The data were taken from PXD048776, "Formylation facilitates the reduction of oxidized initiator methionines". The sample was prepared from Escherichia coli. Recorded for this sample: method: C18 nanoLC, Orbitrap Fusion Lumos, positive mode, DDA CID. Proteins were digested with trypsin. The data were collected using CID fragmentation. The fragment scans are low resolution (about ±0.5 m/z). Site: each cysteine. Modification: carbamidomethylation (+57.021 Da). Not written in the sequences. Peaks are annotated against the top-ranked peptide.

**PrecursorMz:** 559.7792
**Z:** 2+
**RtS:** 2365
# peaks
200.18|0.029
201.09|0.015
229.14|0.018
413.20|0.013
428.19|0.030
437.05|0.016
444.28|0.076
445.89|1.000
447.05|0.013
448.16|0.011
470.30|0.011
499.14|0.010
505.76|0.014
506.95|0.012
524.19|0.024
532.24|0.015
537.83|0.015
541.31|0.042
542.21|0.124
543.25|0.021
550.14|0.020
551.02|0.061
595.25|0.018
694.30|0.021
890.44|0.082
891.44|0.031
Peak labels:
| m/z | ion |
|---|---|
| 694.30 | y6+ |
| 890.44 | y8+ |
| 445.89 | y8++ |
| 524.19 | b5+ |
| 891.44 | y8+ M+1 |
Proposed peptide: DIPVVM[Oxidation]DSAR
Reliability: 80%
Alternative assignments: anything else, 20%
Measured neutral mass: 1117.544 Da